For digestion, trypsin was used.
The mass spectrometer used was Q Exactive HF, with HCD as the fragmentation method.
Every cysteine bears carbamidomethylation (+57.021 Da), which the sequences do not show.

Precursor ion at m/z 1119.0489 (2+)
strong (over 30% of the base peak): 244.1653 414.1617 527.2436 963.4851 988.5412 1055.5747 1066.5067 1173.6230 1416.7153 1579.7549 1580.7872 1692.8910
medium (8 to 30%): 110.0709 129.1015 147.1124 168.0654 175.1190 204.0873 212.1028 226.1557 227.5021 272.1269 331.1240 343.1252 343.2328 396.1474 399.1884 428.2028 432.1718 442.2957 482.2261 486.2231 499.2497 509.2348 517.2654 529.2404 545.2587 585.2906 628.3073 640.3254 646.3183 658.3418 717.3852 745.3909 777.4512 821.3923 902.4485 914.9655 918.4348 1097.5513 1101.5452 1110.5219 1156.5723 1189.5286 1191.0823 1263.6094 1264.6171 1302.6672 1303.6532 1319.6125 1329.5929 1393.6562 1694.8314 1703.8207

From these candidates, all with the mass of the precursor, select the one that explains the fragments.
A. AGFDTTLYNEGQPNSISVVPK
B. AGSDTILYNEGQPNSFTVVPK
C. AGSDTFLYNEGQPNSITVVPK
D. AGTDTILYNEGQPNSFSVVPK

Option B.

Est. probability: 90%
Explained peaks: 244.1653 (y2+) | 988.5412 (y9+) | 527.2436 (b6-H2O+) | 1416.7153 (y13+) | 1579.7549 (y14+) | 414.1617 (b5-H2O+) | 1173.6230 (y11+) | 432.1718 (b5+) | 343.2328 (y3+) | 545.2587 (b6+) | 658.3418 (b7+) | 646.3183 (internal PNSFTV) | 640.3254 (b7-H2O+) | 331.1240 (b4+) | 129.1015 (y1-H2O+) | 1302.6672 (y12+) | 918.4348 (b9-NH3+) | 212.1028 (internal PN) | 147.1124 (y1+) | 442.2957 (y4+) | 777.4512 (y7+) | 821.3923 (b8+) | 226.1557 (y2-H2O+) | 1329.5929 (b13-NH3+)